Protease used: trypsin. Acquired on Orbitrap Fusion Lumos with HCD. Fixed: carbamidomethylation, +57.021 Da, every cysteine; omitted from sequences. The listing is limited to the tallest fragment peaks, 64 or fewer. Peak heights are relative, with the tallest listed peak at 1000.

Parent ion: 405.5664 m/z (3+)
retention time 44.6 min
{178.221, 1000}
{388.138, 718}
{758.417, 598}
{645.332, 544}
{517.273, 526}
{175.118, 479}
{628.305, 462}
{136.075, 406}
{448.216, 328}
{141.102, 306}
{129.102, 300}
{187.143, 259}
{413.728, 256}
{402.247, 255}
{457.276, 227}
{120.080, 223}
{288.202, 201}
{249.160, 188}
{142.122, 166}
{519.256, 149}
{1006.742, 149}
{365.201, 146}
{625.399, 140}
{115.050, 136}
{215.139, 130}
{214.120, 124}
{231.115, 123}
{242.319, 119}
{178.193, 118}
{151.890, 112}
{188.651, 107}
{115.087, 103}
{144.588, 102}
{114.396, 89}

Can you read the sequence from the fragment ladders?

The precursor ion (m/z 405.5664, charge 3+) has a neutral mass of 1213.677 Da.

y ions in order from the C-terminus, measured from water plus a proton (19.018):
y1 175.118: +156.100 = R
y2 288.202: +113.084 = L/I
y3 402.247: +114.045 = N
y4 517.273: +115.026 = D
y5 645.332: +128.059 = Q
y6 758.417: +113.085 = L/I
Remaining mass between the last y ion and MH+: 456.27 = residues left unassigned

The b ions, taken from the N-terminus, build up from a proton (1.007):
b2 215.139: +214.132 = maybe L/I + T; order not shown
b? 457.276: +242.137 = maybe E + L/I, or K + N; order not shown

From these steps alone: [214.132 Da][242.137 Da]LQDNLR. Mass does not tell L from I, so L stands for either.

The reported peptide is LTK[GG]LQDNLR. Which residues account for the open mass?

Gap 214.132 -> LT (214.132)
Gap 242.137 -> K[GG] (242.138)
Its calculated mass is 1213.678 Da, and the precursor gives 1213.677.

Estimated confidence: 99%
Annotation: {"175.118": "y1", "187.143": "a2", "215.139": "b2", "288.202": "y2", "402.247": "y3", "457.276": "b3", "517.273": "y4", "628.305": "y5-NH3", "645.332": "y5", "758.417": "y6"}